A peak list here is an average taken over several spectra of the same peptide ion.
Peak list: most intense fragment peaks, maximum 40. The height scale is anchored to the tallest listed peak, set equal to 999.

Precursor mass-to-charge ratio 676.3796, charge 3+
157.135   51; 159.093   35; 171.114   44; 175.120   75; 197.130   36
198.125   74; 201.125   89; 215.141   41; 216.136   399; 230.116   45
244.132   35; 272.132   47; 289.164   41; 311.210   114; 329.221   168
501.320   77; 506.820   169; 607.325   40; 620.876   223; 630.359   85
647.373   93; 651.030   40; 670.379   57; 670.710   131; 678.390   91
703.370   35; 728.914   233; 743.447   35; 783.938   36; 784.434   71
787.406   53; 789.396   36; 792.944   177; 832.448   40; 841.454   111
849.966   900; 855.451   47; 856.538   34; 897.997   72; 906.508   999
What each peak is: [(175.120, "y1 +R"), (289.164, "y3 +GG"), (501.320, "y5 +LV"), (630.359, "y6 +E"), (743.447, "y7 +I"), (856.538, "y8 +L"), (506.820, "y9++ +R"), (620.876, "y11++ +ID"), (678.390, "y12++ +D"), (728.914, "y13++ +T"), (792.944, "y14++ +Q"), (849.966, "y15++ +N"), (906.508, "y16++ +I"), (647.373, "y17+++ +K"), (216.136, "b2 +SK"), (329.221, "b3 +I"), (787.406, "b7"), (783.938, "y14-H2O++"), (784.434, "y14-NH3++"), (841.454, "y15-NH3++"), (897.997, "y16-NH3++"), (198.125, "b2-H2O"), (311.210, "b3-H2O"), (670.379, "prec-H2O+++"), (670.710, "prec-NH3+++"), (230.116, "internal-QT"), (272.132, "internal-DR")]
Putative IDs:
1. SKINQTDIDRLIELVGGR, probability 99%
Theoretical neutral mass: 2026.1171 Da
Backbone bonds with an ion: 14 of 17
Protein match: PTS system trehalose-specific EIIBC component (treB, P36672)
Location: 3-20
Species: Escherichia coli

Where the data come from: This sample is of Escherichia coli origin. For these spectra the fragmentation method was HCD.